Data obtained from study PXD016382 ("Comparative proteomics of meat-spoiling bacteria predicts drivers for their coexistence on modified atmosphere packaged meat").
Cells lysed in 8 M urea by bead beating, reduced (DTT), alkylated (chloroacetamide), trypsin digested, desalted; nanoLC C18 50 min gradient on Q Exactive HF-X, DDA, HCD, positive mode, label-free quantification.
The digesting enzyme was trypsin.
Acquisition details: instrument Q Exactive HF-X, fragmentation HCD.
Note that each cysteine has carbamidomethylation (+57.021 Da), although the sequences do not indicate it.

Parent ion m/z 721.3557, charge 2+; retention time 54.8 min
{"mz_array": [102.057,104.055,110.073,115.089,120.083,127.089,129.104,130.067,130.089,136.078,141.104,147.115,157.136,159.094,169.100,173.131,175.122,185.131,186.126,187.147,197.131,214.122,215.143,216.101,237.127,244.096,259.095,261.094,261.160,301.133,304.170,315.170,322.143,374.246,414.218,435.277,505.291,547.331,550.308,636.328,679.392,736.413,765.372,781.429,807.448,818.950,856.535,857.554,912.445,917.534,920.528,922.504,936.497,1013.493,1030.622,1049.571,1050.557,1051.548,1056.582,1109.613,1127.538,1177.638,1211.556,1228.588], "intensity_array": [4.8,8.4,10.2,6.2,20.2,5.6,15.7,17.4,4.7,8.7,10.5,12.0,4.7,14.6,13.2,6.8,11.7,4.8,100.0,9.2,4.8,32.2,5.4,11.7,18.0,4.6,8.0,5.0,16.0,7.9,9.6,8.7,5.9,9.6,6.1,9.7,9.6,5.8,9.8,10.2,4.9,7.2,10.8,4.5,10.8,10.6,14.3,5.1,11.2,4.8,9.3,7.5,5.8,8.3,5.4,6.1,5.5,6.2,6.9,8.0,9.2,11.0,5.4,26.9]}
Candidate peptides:
- NVTNTFEMMLNK [0.99]
Formula: C61H100N16O20S2
Monoisotopic mass: 1440.6741 Da
Precursor error: +15.8 ppm
Intensity explained: 49%
Bond coverage: 10 of 11
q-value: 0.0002
Protein match: Glutamate 5-kinase (proB, A0A1D2KX62)
Position in protein: 120-131
Order not shown by the fragments: N1-V2
Annotation: 102.06 [imm. E], 104.06 [imm. M], 120.08 [imm. F], 129.10 [y1-H2O], 130.09 [y1-NH3], 147.12 [y1], 186.13 [a2], 214.12 [b2], 216.10 [int TN], 261.09 [int EM], 261.16 [y2], 315.17 [b3], 374.25 [y3], 505.29 [y4], 636.33 [y5], 765.37 [y6], 912.45 [y7], 1013.49 [y8], 1127.54 [y9], 1211.56 [y10-NH3], 1228.59 [y10]